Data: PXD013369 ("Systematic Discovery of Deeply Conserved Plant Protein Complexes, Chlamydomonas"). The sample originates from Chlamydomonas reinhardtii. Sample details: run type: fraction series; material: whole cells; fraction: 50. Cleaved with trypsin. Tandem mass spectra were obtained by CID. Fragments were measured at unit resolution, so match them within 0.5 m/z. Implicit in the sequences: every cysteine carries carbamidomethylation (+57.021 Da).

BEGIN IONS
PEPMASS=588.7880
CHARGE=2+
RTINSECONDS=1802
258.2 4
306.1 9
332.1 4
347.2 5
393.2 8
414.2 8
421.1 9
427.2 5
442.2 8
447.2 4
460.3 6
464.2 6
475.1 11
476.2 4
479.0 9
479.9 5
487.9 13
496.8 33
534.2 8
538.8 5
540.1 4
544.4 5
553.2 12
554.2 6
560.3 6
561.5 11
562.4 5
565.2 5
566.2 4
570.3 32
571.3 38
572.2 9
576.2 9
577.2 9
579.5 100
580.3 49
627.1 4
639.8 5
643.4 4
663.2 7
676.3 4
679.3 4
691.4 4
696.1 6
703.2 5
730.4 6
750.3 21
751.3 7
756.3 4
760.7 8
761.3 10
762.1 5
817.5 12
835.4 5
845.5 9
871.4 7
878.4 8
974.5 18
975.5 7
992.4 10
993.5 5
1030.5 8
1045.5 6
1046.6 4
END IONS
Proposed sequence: ALNQSELDMR [firm, 99%]
Mods: none
Formula: C47H81N15O18S
Mass error: +0.8 ppm
Matched intensity: 43%
Bonds covered: 8 of 9
Protein: Uncharacterized protein (CHLRE_14g618150v5, A0A2K3CXT7)
Taxon: Chlamydomonas reinhardtii
Precursor neutral mass: 1175.561 Da
Residues whose order the peaks leave open: M9-R10
Annotation: 579.5 = parent-H2O 2+, 496.8 = y8 2+, 750.3 = y6, 974.5 = y8-H2O or a9, 487.9 = y8-H2O 2+, 553.2 = y9 2+, 992.4 = y8, 306.1 = y2, 421.1 = y3, 534.2 = y4, 878.4 = y7, 871.4 = b8, 751.3 = y6 13C, 663.2 = y5, 993.5 = y8 13C, 427.2 = b4, 756.3 = b7, 332.1 = y5 2+, 643.4 = b6